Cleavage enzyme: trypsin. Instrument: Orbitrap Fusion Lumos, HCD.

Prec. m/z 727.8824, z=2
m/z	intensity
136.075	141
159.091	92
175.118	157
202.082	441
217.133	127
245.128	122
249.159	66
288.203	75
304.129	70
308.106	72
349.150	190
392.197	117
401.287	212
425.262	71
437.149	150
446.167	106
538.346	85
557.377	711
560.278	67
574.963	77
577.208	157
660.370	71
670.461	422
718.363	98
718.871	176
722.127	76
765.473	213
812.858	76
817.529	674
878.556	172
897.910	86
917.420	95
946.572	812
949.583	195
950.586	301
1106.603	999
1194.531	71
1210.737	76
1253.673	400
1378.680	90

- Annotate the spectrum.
  136.08 (imm Y); 175.12 (y1); 304.13 (a3); 425.26 (y3); 446.17 (b4); 538.35 (y4); 577.21 (b5); 718.87 (prec-18^2); 765.47 (y6); 878.56 (y7); 917.42 (b8)

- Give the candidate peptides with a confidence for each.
  (-17.03)-QGYNMLNLLIHR, highly likely, 90%